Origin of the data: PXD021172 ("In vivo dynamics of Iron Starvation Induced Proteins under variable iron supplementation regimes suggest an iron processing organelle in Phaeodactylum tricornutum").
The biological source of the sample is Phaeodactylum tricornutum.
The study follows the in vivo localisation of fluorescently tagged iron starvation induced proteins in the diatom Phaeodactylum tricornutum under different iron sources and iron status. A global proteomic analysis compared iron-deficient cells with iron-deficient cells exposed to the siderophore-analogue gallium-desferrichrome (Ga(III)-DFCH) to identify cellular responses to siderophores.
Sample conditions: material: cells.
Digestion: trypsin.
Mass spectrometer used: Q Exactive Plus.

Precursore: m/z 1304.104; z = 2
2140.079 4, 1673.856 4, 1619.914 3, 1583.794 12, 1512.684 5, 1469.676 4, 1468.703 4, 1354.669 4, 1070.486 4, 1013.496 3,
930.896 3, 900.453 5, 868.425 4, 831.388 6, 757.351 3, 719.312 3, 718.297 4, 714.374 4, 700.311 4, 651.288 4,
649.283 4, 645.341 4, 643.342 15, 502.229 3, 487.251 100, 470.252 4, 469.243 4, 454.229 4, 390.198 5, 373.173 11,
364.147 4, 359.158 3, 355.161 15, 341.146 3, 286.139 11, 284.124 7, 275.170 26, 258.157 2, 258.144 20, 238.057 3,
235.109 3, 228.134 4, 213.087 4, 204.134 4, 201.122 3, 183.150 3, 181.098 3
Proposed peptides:
- (cam)-DISFESLSGM(ox)NPVEQWAGVPDAGK | 30%
- D(cam)ISFESLSGM(ox)NPVEQWAGVPDAGK | 5%
- something unlisted | 65%
Same sequence; the site is what is uncertain.
Precursor neutral mass: 2606.193 Da
Assigned peaks for the first candidate: 201.122: IS internal | 204.134: y2 | 213.087: PD internal | 228.134: AGV internal | 235.109: SF internal | 258.144: a2 | 275.170: y3 | 284.124: PDA internal | 286.139: b2 | 341.146: PDAG internal | 355.161: b3-H2O | 364.147: SFE internal | 373.173: b3 | 390.198: y4 | 454.229: PVEQ internal | 469.243: y5-H2O | 487.251: y5 | 502.229: b4-H2O | 643.342: y7 | 649.283: b5 | 714.374: y8 | 718.297: b6-H2O | 831.388: b7-H2O | 900.453: y9